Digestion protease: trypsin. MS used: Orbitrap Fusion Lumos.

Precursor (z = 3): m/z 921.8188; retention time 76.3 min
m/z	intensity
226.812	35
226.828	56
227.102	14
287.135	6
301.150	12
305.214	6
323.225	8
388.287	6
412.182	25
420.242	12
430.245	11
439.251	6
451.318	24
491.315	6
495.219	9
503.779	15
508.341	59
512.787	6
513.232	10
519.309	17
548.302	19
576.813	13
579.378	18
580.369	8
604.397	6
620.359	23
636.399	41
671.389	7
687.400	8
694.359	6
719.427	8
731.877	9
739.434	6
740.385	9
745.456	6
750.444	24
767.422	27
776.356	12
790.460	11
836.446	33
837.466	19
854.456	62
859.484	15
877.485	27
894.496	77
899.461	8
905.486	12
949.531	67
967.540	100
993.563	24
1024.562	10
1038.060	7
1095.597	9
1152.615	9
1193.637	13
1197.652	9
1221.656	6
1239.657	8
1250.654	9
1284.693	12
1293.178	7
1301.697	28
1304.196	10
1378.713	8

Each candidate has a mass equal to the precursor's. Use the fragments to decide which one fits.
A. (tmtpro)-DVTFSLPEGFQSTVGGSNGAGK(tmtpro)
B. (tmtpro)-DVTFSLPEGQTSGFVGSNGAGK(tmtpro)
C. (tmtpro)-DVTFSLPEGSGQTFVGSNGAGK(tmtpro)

B, sequence (tmtpro)-DVTFSLPEGQTSGFVGSNGAGK(tmtpro).

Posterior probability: 0.99
Fragment assignments: 227.10 is int. PE; 287.14 is int. GQT; 305.21 is cleaved tag; 412.18 is int. PEGQ; 420.24 is b1; 451.32 is y1; 491.32 is a2; 508.34 is y2; 513.23 is int. PEGQT; 519.31 is b2; 579.38 is y3; 620.36 is b3; 636.40 is y4; 739.43 is a4; 750.44 is y5; 767.42 is b4; 836.45 is b5-H2O; 837.47 is y6; 854.46 is b5; 894.50 is y7; 949.53 is b6-H2O; 967.54 is b6; 993.56 is y8; 1193.64 is b8; 1197.65 is y10; 1250.65 is b9; 1284.69 is y11; 1378.71 is b10